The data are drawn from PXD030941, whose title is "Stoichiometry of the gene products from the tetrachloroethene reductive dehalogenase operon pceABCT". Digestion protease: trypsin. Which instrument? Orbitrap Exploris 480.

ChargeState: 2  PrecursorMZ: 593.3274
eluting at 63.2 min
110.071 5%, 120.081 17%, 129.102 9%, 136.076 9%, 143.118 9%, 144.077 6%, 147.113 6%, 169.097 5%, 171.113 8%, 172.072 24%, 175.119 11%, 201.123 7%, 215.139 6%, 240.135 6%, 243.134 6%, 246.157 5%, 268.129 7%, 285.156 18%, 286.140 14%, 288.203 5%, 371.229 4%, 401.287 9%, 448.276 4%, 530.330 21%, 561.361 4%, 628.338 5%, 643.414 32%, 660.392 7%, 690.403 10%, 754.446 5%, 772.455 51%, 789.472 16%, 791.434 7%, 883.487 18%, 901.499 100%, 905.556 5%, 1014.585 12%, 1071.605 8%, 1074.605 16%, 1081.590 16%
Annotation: 175.119 (y1), 288.203 (y2), 401.287 (y3), 530.330 (y4), 643.414 (y5), 772.455 (y6), 901.499 (y7), 1014.585 (y8), 1071.605 (y9), 172.072 (b2), 285.156 (b3), 754.446 (y6-18), 883.487 (y7-18), 268.129 (b3-17), 144.077 (a2), 143.118 (internal GL-28), 171.113 (internal GL), 215.139 (internal LE-28), 243.134 (internal LE)
Possible identities:
* NGLEEIEILR | 99%
Chemical formula: C51H88N14O18 | Calculated monoisotopic mass: 1184.6401 Da | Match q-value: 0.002